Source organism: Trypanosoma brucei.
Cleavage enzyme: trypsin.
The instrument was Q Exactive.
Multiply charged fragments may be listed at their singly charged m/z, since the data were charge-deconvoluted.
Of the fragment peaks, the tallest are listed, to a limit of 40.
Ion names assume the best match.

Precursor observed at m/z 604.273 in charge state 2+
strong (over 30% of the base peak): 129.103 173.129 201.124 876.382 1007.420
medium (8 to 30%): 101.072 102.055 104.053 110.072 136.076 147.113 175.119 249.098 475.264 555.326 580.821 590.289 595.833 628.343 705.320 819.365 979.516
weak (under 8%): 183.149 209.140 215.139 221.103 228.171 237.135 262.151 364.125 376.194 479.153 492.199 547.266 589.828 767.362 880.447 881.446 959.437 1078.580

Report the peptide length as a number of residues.
11 residues.

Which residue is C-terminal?
That is arginine (R).

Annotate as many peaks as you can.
{"104.053": "M immonium", "173.129": "a2", "175.119": "y1", "201.124": "b2", "262.151": "y2", "376.194": "y3", "475.264": "y4", "590.289": "y5", "705.320": "y6", "819.365": "y7", "876.382": "y8", "1007.420": "y9"}

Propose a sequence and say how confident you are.
1. TVMGNDDVNSR - 0.99

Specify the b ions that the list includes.
b2.

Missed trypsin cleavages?
No, none.